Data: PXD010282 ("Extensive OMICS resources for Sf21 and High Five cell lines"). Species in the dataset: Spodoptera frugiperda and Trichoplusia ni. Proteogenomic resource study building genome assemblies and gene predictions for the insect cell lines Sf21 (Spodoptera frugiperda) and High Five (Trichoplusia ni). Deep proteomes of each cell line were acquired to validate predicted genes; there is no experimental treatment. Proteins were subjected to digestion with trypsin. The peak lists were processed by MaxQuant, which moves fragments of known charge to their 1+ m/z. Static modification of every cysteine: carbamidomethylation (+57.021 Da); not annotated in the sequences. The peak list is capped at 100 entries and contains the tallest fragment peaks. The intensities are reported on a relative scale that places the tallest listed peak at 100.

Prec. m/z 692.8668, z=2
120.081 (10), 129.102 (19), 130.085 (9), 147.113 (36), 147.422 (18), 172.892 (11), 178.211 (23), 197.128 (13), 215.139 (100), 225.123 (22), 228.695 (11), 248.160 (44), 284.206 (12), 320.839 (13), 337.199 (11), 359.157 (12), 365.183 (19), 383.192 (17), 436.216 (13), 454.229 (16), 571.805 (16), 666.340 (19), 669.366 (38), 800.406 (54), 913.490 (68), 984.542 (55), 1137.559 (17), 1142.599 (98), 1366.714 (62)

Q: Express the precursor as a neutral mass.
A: 1383.719 Da, obtained as 2 × (m/z − 1.00728).

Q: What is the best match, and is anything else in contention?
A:
1. ELGTALMHNVATK: confident, 99%

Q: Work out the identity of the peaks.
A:
215.14: a2
1142.60: y11
913.49: y8
800.41: y7
248.16: y2
669.37: y6
147.11: y1
225.12: b2-H2O
129.10: y1-H2O
1137.56: b11
383.19: b4-H2O
454.23: b5-H2O
571.81: y11^2
130.09: y1-NH3

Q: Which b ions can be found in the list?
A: b11.

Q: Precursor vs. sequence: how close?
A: Referenced to the computed m/z of 692.8663, the error is +0.7 ppm.

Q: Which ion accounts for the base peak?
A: m/z 215.139 is labelled a2, which refers to the first 2 residues (EL), charge 1+, minus CO.